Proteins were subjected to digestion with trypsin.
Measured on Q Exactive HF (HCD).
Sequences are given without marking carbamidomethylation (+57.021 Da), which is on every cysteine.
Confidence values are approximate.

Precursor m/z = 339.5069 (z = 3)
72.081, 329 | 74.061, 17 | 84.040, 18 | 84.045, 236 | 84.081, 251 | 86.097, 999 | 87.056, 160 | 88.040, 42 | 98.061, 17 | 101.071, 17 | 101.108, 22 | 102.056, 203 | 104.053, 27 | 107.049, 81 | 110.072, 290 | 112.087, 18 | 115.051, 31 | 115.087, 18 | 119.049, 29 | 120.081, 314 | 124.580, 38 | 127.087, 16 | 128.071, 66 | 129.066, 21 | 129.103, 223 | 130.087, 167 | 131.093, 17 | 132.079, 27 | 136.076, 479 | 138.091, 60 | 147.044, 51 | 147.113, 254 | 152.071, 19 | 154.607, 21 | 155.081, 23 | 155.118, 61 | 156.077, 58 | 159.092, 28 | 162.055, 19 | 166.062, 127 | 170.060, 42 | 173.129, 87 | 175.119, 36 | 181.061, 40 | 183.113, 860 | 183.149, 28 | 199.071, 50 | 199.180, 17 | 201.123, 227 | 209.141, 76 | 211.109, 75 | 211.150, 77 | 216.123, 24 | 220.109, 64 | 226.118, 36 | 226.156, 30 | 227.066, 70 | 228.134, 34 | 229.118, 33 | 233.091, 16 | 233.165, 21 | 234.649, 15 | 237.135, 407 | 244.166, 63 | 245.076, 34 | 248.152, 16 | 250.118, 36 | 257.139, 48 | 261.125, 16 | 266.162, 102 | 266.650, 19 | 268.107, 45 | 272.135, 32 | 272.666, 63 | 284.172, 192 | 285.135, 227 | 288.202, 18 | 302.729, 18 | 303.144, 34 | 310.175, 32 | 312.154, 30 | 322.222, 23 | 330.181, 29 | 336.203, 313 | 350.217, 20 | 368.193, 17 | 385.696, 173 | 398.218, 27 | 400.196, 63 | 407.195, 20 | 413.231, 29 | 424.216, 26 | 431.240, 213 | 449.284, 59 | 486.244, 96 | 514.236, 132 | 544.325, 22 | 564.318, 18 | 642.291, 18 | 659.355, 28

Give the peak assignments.
  147.113 y(1)
  74.061 y(1) 2+
  284.172 y(2)
  431.240 y(3)
  216.123 y(3) 2+
  544.325 y(4)
  272.666 y(4) 2+
  659.355 y(5)
  330.181 y(5) 2+
  229.118 b(2)
  129.103 y(1)-H2O
  130.087 y(1)-NH3
  266.162 y(2)-H2O
  413.231 y(3)-H2O
  385.696 y(6)-H2O 2+
  211.109 b(2)-H2O
  102.056 a(1)
  201.123 a(2)
  398.218 int. IFH
  72.081 imm. V
  84.045 imm. E-H2O
  84.081 imm. K-NH3
  86.097 imm. L/I
  88.040 imm. D
  101.108 imm. K
  110.072 imm. H
  120.081 imm. F

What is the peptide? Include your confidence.
EVEDIFHK (confident)

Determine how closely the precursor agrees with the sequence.
Using the theoretical m/z of 339.5064, one obtains an error of +1.4 ppm.

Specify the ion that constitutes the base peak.
The ion imm. L/I accounts for m/z 86.097: the immonium ion of leucine or isoleucine.